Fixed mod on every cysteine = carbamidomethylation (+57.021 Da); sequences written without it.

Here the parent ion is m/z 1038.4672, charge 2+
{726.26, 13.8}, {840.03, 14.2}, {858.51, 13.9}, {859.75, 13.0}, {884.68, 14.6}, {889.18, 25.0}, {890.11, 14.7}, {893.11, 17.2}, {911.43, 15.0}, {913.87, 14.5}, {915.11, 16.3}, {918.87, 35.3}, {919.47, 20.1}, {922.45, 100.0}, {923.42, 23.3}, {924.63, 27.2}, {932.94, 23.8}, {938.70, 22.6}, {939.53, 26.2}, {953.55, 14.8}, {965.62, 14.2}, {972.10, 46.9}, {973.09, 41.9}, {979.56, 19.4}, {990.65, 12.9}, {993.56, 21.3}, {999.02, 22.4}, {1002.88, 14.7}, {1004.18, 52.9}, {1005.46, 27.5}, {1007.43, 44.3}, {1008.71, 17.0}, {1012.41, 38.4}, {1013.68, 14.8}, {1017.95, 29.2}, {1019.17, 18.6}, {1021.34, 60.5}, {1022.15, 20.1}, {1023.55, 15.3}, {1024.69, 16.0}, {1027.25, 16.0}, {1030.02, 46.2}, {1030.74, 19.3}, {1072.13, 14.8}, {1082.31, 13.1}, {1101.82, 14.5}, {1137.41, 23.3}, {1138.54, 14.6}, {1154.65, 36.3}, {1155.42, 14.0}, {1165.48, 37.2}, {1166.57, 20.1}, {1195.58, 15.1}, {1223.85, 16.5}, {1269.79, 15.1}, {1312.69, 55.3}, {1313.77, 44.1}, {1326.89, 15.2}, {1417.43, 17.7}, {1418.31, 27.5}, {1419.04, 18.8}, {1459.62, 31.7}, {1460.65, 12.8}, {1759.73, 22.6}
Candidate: SIEDGDFFENPVFM(+15.99)DGIK - 90%
Modified residues: oxidation on M14 | Chemical formula: C93H134N20O32S | Calculated monoisotopic mass: 2074.9194 Da | Explained intensity: 30% | Backbone bonds with an ion: 7 of 17 | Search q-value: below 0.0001 | Source protein: 2,3-bisphosphoglycerate-independent phosphoglycerate mutase (gpmI, A0AAC9QRA7) | Position in protein: 85-102
What each peak is: 726.26 is y6 | 922.45 is y8 +PV | 1165.48 is y10 +EN | 1312.69 is y11 +F | 1459.62 is y12 +F | 938.70 is y16^2 | 911.43 is b8 | 1154.65 is b10 +EN | 1759.73 is b15 | 1137.41 is b10-NH3 | 923.42 is y8 iso1 | 1138.54 is b10-NH3 iso1 | 1166.57 is y10 iso1 | 1313.77 is y11 iso1 | 1460.65 is y12 iso1

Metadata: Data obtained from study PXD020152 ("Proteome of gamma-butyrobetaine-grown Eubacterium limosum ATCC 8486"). Species: Eubacterium limosum. Cleavage enzyme: trypsin. Acquired on Orbitrap Fusion. MS2 resolution: low (0.5 m/z tolerance).